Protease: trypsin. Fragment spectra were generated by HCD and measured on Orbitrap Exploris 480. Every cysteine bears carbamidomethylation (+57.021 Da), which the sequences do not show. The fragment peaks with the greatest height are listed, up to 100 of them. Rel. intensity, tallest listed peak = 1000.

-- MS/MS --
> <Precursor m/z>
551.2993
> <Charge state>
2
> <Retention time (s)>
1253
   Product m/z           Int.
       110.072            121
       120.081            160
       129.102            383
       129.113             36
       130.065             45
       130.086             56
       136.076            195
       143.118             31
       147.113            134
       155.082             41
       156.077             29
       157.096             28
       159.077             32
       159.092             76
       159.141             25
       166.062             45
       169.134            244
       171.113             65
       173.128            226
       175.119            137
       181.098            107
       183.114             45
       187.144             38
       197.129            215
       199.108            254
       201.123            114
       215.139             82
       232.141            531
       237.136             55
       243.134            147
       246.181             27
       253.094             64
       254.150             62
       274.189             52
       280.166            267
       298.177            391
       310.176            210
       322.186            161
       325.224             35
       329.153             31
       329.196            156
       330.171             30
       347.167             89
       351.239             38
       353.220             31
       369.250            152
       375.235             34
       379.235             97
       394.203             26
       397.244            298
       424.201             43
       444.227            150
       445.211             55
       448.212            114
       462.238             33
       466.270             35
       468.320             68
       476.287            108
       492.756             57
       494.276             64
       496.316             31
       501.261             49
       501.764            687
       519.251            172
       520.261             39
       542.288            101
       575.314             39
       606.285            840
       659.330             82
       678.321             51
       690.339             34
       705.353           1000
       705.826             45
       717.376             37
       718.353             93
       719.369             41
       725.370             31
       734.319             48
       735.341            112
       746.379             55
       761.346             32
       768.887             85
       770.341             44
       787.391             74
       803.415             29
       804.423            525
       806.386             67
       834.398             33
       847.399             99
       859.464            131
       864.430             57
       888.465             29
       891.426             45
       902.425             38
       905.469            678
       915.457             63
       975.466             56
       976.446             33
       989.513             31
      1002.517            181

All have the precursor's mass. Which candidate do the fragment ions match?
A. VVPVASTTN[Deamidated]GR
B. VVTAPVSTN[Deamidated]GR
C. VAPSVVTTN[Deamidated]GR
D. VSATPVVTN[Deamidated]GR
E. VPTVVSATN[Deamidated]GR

The answer is E. b and y ions that find a matching peak: 7 for A, 6 for B, 7 for C, 6 for D and 15 for E.

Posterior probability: 0.99
Fragment annotation:
| m/z | ion |
|---|---|
| 175.119 | y1 |
| 232.141 | y2 |
| 347.167 | y3 |
| 448.212 | y4 |
| 519.251 | y5 |
| 606.285 | y6 |
| 705.353 | y7 |
| 804.423 | y8 |
| 905.469 | y9 |
| 1002.517 | y10 |
| 501.764 | y10^2 |
| 197.129 | b2 |
| 298.177 | b3 |
| 397.244 | b4 |
| 496.316 | b5 |
| 787.391 | y8-NH3 |
| 394.203 | y8-NH3^2 |
| 492.756 | y10-H2O^2 |
| 280.166 | b3-H2O |
| 379.235 | b4-H2O |
| 169.134 | a2 |
| 369.250 | a4 |
| 468.320 | a5 |
| 542.288 | p-H2O^2 |
| 159.077 | int. SA |
| 171.113 | int. PT-CO |
| 173.128 | int. TV-CO |
| 181.098 | int. PT-H2O |
| 183.114 | int. TV-H2O |
| 199.108 | int. PT |
| 201.123 | int. TV |
| 129.113 | R immonium |